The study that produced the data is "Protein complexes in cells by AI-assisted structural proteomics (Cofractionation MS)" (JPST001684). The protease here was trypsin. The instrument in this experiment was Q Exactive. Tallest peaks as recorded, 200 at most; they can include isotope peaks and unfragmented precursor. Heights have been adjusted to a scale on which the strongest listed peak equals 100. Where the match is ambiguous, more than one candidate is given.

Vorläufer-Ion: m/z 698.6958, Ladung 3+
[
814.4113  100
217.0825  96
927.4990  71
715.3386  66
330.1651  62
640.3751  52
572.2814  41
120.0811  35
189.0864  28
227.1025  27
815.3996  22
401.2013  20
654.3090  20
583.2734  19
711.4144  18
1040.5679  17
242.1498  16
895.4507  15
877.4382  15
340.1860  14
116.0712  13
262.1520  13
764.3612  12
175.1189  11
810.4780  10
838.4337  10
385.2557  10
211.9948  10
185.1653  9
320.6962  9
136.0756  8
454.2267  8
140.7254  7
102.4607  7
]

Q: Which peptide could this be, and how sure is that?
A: SELAPEINEALIVE(me)FYSR
Assignment confidence: 90%

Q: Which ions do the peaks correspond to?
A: y6 = 814.4113 | b2 = 217.0825 | y7 = 927.4990 | y5 = 715.3386 | b3 = 330.1651 | y4 = 572.2814 | imm(F) = 120.0811 | a2 = 189.0864 | internal PE = 227.1025 | b4 = 401.2013 | internal PEINEA = 654.3090 | internal PEINE = 583.2734 | y8 = 1040.5679 | internal PEI = 340.1860 | y2 = 262.1520 | y1 = 175.1189 | y14-H2O 2+ = 838.4337 | imm(Y) = 136.0756 | internal PEIN = 454.2267

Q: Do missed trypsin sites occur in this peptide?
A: The peptide contains none.

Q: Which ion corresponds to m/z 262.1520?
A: m/z 262.1520 is labelled y2, which refers to the last 2 residues (SR), charge 1+.

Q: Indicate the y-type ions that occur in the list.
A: y1, y2, y4, y5, y6, y7 and y8.

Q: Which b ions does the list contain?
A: b2, b3 and b4.